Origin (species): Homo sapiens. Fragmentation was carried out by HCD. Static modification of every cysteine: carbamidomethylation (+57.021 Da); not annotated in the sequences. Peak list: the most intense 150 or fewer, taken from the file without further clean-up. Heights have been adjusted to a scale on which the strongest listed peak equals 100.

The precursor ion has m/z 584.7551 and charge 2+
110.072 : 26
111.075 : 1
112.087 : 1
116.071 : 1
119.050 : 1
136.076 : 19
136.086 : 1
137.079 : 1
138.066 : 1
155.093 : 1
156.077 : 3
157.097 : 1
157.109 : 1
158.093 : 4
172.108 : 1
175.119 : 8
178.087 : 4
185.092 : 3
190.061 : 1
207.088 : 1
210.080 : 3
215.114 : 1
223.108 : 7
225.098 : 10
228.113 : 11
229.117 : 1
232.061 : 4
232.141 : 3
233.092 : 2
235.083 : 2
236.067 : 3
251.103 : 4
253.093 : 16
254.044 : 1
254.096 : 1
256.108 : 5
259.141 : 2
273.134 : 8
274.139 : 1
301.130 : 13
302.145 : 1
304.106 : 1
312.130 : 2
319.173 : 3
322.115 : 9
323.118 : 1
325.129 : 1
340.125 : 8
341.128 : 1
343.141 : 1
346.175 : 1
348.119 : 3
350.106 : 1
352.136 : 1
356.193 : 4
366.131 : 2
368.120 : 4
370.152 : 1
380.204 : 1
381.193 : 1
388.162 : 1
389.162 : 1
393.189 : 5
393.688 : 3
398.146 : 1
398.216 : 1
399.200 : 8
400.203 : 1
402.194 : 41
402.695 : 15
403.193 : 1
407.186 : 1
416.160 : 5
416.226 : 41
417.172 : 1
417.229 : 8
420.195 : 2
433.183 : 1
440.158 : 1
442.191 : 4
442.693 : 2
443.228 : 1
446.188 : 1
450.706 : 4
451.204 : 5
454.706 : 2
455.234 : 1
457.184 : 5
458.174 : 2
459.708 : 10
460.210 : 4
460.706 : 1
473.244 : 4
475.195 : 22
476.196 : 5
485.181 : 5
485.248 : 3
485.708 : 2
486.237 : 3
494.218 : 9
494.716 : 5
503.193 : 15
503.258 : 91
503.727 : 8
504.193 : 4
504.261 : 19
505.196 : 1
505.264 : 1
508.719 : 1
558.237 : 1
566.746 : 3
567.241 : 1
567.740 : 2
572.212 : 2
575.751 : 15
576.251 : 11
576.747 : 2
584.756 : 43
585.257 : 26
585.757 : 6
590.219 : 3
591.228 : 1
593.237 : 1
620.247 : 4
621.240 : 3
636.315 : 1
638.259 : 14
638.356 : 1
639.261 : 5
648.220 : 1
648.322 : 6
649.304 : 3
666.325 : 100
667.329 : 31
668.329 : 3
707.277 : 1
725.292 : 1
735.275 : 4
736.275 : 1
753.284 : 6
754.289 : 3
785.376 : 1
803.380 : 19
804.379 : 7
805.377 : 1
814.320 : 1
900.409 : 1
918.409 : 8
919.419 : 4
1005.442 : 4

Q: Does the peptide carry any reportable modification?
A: Nope.

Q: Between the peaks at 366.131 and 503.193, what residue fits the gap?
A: The step is 137.062; histidine (H) has residue mass 137.059 and matches it.

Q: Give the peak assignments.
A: imm H (110.072), imm H isotope (111.075), imm R-NH3 (112.087), imm Y (136.076), imm Y isotope (137.079), int(SP-CO) (157.097), y1-H2O+ (157.109), y1-NH3+ (158.093), y1+ (175.119), int(SP) (185.092), y2-NH3+ (215.114), a2+ (223.108), int(DH-CO) (225.098), y2+ (232.141), b2-H2O+ (233.092), b2+ (251.103), int(DH) (253.093), int(DH) isotope (254.096), int(HY-CO) (273.134), int(HY-CO) isotope (274.139), int(HY) (301.130), y3-NH3+ (302.145), y3+ (319.173), int(SDH-H2O) (322.115), int(SDH-H2O) isotope (323.118), int(SDH) (340.125), int(SDH) isotope (341.128), b3-H2O+ (348.119), b3+ (366.131), int(HYS-H2O) (370.152), int(HYS) (388.162), y7-H2O++ (393.189), y7-H2O++ isotope (393.688), y4-H2O+ (398.216), y4-NH3+ (399.200), y4-NH3+ isotope (400.203), y7++ (402.194), y7++ isotope (402.695), y7++ 2nd isotope (403.193), int(DHY) (416.160), y4+ (416.226), y4+ isotope (417.229), y8-H2O++ (450.706), y8++ (459.708), y8++ isotope (460.210), a4+ (475.195), a4+ isotope (476.196), b4-H2O+ (485.181), y5-H2O+ (485.248), y5-NH3+ (486.237), y9-H2O++ (494.218), y9-H2O++ isotope (494.716), b4+ (503.193), y5+ (503.258), b4+ isotope (504.193), y5+ isotope (504.261), b4+ 2nd isotope (505.196), y5+ 2nd isotope (505.264), p-H2O++ (575.751), p-H2O++ isotope (576.251), p++ (584.756), p++ isotope (585.257), p++ 2nd isotope (585.757), y6+ (666.325), y6+ isotope (667.329), y6+ 2nd isotope (668.329), a6+ (725.292), b6-H2O+ (735.275), b6-H2O+ isotope (736.275), b6+ (753.284), b6+ isotope (754.289), y7-H2O+ (785.376), y7+ (803.380), y7+ isotope (804.379), y7+ 2nd isotope (805.377), y8+ (918.409), y8+ isotope (919.419), y9+ (1005.442)

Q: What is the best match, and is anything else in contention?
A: YSDHYSPSGR
Estimated probability: 0.99

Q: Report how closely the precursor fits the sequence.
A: The calculated value is m/z 584.7545, and the resulting error is +1.0 ppm.

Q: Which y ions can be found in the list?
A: y1, y2, y3, y4, y5, y6, y7, y8 and y9.

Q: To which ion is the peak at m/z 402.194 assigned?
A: Ion: y7++. m/z: 402.194. Corresponds to the last 7 residues (HYSPSGR), charge 2+.